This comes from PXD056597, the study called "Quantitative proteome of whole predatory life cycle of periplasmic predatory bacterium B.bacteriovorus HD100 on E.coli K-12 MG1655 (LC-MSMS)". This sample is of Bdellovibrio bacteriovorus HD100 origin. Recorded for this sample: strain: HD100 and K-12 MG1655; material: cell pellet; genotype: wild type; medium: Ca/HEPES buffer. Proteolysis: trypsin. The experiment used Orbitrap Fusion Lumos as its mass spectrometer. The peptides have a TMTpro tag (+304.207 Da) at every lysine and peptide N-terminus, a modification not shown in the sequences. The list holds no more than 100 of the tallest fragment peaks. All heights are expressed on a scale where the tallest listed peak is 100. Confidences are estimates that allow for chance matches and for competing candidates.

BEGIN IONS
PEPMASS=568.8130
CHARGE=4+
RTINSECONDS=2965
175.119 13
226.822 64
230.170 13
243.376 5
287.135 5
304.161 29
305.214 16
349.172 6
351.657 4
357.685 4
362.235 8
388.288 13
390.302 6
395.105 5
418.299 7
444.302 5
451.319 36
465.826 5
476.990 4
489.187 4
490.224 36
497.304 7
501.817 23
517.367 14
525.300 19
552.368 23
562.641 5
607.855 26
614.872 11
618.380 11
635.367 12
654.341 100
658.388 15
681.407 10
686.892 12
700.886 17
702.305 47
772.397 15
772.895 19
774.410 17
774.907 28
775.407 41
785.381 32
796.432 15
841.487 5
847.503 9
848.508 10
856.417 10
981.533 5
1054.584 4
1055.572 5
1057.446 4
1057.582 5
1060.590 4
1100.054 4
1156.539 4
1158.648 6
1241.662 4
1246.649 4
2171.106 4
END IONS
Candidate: GYEMATSKDETK - 99%
Precursor mass error: -0.4 ppm; Cleavages seen: 11 of 11; Source protein: DUF3972 domain-containing protein (Bd3881, Q6MGP3); Species: Bdellovibrio bacteriovorus; Measured neutral mass: 2271.223 Da
Annotation:
whole tag	305.214
b1	362.235
y1	451.319
a2	497.304
b2	525.300
y2	552.368
y5(2+)	614.872
internal SKD	635.367
b3	654.341
y6(2+)	658.388
y3	681.407
b4	785.381
y4	796.432
b5	856.417